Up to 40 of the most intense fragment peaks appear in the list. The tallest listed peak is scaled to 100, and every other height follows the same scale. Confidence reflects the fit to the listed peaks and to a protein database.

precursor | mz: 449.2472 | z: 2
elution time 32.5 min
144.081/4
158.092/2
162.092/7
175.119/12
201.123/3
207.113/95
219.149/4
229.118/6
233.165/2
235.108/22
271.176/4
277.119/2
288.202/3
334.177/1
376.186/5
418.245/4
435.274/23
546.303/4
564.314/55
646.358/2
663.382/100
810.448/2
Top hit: SFVEFLR, confident
Mods: none
Theoretical neutral mass: 896.4756 Da
Precursor mass error: +4.7 ppm
Explained intensity: 95%
Bonds covered: 6 of 6
Observed mass: 896.480 Da
Termini: one end was not made by the enzyme
Ions assigned: 158.092 -> y1-NH3, 175.119 -> y1, 201.123 -> int. VE-CO, 207.113 -> a2, 229.118 -> int. VE, 235.108 -> b2, 271.176 -> y2-NH3, 277.119 -> int. EF, 288.202 -> y2, 334.177 -> b3, 376.186 -> int. FVE, 418.245 -> y3-NH3, 435.274 -> y3, 546.303 -> y4-H2O, 564.314 -> y4, 646.358 -> y5-NH3, 663.382 -> y5, 810.448 -> y6

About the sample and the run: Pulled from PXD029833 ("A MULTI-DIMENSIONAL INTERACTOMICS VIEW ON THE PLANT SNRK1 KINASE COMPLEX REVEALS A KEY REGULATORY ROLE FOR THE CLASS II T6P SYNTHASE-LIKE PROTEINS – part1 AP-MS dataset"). Organism: Arabidopsis thaliana. Enzyme: trypsin.